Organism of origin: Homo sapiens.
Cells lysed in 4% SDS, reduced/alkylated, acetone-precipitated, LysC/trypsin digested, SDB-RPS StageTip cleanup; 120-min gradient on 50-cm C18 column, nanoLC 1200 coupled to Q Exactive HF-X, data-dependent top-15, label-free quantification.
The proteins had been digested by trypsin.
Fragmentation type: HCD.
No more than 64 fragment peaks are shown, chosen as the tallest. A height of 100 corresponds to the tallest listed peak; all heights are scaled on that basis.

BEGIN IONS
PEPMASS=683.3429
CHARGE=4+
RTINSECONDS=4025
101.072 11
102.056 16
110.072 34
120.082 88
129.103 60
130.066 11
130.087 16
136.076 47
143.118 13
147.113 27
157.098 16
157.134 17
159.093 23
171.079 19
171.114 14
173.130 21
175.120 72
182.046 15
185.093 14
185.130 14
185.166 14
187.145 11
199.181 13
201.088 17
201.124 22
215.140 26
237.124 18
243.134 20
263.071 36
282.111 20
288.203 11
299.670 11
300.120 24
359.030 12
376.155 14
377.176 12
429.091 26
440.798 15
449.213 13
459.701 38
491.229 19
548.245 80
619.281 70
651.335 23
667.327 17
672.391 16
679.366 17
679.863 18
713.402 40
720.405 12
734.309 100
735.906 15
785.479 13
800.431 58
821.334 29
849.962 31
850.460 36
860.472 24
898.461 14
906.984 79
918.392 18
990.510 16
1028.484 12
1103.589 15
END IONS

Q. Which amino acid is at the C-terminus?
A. The residue is arginine (R).

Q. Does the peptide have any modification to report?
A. No.

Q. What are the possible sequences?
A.
  KIEISTIASNYHLEVNPSDAGNSDR (prob. 0.99)

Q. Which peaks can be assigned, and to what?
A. Imm-E 102.056, Imm-H 110.072, Imm-Y 136.076, internal-PS-CO 157.098, internal-IA-CO 157.134, internal-IS-CO 173.130, y1 175.120, internal-PS 185.093, internal-IA 185.130, internal-TI-CO 187.145, internal-IS 201.124, internal-TI 215.140, internal-IE 243.134, internal-PSD-H2O 282.111, internal-PSD 300.120, y3 377.176, y9²⁺ 459.701, y4 491.229, y5 548.245, y6 619.281, b6 672.391, b12²⁺ 679.366, b12²⁺ iso1 679.863, y7 734.309, b13²⁺ 735.906, b7 785.479, b14²⁺ 800.431, y8 821.334, b15²⁺ 849.962, b15²⁺ iso1 850.460, b16-NH3²⁺ 898.461, b16²⁺ 906.984, y9 918.392, b18-NH3²⁺ 990.510

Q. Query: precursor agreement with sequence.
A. Computed m/z 683.3387, giving +6.2 ppm error.

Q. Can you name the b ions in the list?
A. b6, b7, b12, b13, b14, b15 and b16.